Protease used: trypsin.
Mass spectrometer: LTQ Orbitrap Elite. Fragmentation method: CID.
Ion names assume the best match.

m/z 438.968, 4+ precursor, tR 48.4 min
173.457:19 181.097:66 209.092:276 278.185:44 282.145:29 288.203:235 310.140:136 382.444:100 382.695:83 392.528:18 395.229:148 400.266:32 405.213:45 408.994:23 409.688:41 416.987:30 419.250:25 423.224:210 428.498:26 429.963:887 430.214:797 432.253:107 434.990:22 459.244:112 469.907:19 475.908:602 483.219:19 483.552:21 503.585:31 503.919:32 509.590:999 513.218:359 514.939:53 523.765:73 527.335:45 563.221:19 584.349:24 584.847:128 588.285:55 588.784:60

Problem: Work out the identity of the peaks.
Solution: 288.203 [y2], 459.244 [y7++], 523.765 [y8++], 588.285 [y9++], 392.528 [y9+++], 475.908 [y11+++], 509.590 [y12+++], 382.444 [y12++++], 483.219 [b8++], 209.092 [b2-H2O], 310.140 [b3-H2O], 423.224 [b4-H2O], 409.688 [b7-H2O++], 382.695 [y12++++ isotope], 588.784 [y9++ isotope]

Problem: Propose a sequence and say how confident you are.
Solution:
1) EPTIHEEERTQDLR [99%]